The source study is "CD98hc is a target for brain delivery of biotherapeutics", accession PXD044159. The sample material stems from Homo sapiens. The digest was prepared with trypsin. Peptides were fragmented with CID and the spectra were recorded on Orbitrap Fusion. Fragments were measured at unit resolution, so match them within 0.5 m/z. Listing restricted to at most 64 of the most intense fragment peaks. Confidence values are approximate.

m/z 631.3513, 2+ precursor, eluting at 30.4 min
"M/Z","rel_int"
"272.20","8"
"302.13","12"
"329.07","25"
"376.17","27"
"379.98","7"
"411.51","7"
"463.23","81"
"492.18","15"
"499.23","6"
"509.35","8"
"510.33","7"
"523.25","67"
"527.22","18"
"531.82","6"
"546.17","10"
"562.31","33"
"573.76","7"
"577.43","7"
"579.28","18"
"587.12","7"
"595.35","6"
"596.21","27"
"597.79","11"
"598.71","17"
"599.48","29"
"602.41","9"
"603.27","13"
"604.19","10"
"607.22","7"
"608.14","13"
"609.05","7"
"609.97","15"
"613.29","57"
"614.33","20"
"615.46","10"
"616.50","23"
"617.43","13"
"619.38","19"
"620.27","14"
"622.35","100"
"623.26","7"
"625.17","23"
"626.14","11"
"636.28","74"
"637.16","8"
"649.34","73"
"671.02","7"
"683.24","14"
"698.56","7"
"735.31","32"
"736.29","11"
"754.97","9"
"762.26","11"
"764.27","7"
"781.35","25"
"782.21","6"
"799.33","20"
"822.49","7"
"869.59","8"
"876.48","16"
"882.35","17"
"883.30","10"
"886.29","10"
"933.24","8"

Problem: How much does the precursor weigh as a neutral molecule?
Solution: Result 1260.688 Da; calc: (m/z − 1.00728) × 2.

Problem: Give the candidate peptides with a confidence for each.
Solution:
#1 AGQENISVSK[TMT6plex], probability 0.99

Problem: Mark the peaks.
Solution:
  622.35 precursor-H2O²⁺
  463.23 y2
  649.34 y4
  613.29 b6
  562.31 y3
  376.17 y1
  596.21 b6-NH3
  781.35 b8-H2O
  799.33 b8
  614.33 b6 iso1
  876.48 y6
  683.24 b7-NH3
  886.29 b9
  595.35 b6-H2O